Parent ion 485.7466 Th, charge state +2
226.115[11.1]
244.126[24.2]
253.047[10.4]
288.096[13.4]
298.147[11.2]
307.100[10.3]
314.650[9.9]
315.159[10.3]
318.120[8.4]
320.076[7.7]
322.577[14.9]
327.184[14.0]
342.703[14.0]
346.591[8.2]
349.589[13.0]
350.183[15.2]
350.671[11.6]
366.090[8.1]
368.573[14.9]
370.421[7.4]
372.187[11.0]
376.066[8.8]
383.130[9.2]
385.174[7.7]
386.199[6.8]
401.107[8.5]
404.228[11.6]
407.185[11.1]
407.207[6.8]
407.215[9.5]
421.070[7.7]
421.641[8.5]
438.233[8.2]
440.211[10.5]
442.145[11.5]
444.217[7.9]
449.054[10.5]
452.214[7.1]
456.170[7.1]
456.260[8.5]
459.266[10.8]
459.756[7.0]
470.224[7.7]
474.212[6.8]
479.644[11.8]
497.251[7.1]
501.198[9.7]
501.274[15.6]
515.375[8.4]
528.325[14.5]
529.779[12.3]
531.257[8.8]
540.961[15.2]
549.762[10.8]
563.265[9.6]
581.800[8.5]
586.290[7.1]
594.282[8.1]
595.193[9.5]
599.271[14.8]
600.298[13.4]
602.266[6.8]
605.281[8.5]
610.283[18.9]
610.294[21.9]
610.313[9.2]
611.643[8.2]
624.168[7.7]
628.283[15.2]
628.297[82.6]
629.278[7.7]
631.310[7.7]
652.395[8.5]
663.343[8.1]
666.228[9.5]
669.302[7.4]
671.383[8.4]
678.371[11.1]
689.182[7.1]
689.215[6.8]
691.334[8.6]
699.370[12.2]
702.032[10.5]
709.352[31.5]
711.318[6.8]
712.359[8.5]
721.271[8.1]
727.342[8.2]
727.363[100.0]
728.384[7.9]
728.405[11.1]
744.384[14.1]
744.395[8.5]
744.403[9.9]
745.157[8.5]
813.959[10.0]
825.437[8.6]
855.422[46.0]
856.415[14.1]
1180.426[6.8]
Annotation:
y5	501.274
b2	244.126
b4	470.224
b6	628.297
b6^2	314.650
b7	727.363
b8	855.422
b2-18	226.115
b4-18	452.214
b6-18	610.283
b7-18	709.352
a6	600.298
a7	699.370
PEGT internal	385.174
Candidate peptides:
#1 KDPEGTVQP - 95%
Modified residues: none
Molecular formula: C41H67N11O16
Theoretical neutral mass: 969.4767 Da
Matched intensity: 31%
Backbone bonds with an ion: 5 of 8
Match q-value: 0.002
Protein match: Cysteine-rich protein 2 (Crip2, Q9DCT8)
Location: 200-208
Taxon: Mus musculus
Measured neutral mass: 969.479 Da

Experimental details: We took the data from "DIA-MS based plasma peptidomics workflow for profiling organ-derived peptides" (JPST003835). Organism: Mus musculus. The samples were not digested with a protease. Analysis was carried out on timsTOF HT.